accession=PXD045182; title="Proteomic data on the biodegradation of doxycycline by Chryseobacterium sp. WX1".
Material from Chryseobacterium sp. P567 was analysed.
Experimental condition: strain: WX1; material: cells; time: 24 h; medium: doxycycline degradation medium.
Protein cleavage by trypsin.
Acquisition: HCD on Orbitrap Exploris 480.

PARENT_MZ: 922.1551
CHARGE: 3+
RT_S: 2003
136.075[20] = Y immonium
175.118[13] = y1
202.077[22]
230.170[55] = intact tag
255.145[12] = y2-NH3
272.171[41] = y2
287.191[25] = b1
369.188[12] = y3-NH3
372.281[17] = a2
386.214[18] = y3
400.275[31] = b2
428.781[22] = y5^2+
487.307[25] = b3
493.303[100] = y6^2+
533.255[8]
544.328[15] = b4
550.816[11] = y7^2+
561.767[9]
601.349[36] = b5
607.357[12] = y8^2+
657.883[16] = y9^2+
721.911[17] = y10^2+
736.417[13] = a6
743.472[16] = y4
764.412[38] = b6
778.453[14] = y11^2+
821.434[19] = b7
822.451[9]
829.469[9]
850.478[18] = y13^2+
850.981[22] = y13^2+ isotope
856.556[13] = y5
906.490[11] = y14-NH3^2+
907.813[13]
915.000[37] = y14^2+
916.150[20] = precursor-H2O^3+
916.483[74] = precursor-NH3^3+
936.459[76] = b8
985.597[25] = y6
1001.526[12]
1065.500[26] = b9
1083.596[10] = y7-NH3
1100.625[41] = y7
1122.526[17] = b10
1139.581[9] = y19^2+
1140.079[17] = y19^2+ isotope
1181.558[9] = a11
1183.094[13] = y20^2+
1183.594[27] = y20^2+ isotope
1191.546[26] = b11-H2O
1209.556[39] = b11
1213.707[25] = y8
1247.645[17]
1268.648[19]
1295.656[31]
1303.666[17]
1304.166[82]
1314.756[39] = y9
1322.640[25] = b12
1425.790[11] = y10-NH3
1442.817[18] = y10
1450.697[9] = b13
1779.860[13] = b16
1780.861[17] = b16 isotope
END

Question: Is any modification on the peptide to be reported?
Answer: Yes, modified as follows: a TMT 6/10/11-plex tag on the N-terminus and a TMT 6/10/11-plex tag on K19.

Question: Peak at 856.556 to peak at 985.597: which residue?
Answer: The step is 129.041; glutamate (E) has residue mass 129.043 and matches it.

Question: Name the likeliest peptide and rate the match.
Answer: [TMT6plex]-GLSGGYGDEGSLQTIDEIK[TMT6plex]NPR
Confidence: confident, 99%
Other candidates: none

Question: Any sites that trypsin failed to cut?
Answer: Missed after K19; count 1.

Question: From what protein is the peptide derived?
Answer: Peptidoglycan glycosyltransferase (EU348_18195, A0A411DRK9, Chryseobacterium indologenes), residues 740 to 761.